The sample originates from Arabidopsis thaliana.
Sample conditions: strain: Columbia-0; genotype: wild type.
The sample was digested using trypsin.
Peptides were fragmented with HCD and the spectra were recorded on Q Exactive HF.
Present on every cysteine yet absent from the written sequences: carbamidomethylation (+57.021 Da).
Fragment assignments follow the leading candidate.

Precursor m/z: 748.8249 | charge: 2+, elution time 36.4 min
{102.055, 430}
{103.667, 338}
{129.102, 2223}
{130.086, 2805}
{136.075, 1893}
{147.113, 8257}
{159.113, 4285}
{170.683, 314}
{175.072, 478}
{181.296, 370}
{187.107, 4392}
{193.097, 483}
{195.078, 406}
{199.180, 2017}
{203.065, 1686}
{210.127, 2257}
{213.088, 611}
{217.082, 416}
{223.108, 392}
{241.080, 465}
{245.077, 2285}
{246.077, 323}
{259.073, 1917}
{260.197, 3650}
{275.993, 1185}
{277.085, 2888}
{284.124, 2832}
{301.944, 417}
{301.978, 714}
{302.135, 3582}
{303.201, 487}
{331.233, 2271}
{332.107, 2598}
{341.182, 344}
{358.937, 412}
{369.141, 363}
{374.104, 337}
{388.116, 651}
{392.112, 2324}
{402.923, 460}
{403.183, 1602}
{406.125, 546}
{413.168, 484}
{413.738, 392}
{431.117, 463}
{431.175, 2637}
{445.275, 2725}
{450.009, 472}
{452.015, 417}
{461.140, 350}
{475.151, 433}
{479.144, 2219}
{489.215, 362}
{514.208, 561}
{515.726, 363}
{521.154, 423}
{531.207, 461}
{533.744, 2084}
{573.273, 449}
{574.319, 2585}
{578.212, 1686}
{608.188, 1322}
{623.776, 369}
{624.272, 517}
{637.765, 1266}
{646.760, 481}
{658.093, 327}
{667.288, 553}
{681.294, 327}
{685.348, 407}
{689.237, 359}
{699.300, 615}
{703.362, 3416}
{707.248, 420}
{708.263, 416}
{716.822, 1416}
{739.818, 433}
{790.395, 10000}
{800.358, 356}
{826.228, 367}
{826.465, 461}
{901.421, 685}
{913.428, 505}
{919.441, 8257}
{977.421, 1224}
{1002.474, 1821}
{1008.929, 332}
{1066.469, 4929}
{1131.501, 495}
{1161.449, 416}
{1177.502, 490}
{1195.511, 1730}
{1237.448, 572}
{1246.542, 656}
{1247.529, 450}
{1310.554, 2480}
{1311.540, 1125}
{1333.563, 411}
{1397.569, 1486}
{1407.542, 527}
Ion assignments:
immonium E	102.055
y1-H2O	129.102
y1-NH3	130.086
y1	147.113
a2	159.113
SD-CO internal	175.072
b2	187.107
SD internal	203.065
ES internal	217.082
DE internal	245.077
EM[Oxidation]-H2O internal	259.073
y2	260.197
EM[Oxidation] internal	277.085
b3-H2O	284.124
b3	302.135
y3	331.233
SDE internal	332.107
DEM[Oxidation]-H2O internal	374.104
EM[Oxidation]E-H2O internal	388.116
DEM[Oxidation] internal	392.112
a4	403.183
EM[Oxidation]E internal	406.125
b4-H2O	413.168
b4	431.175
y4	445.275
SDEM[Oxidation] internal	479.144
DEM[Oxidation]E internal	521.154
y9 2+	533.744
y5	574.319
b5	578.212
y11-H2O 2+	646.760
y12-CH4SO 2+	667.288
y6-H2O	685.348
b6-H2O	689.237
y12 2+	699.300
y6	703.362
b6	707.248
p-CH4SO 2+	716.822
p-H2O 2+	739.818
y7	790.395
y8-H2O	901.421
y8	919.441
y9-CH4SO	1002.474
y9	1066.469
y10-H2O	1177.502
y10	1195.511
b11	1237.448
y11-CH4SO	1246.542
y11	1310.554
y12	1397.569
Match: VSDEM[Oxidation]ESEENAIK
Probability correct: 99%
Modified residues: oxidation on M5 | Formula: C59H97N15O28S | Calculated mass: 1495.6348 Da | Precursor error: +0.3 ppm | Intensity explained: 78% | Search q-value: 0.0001 | Order taken from the database: none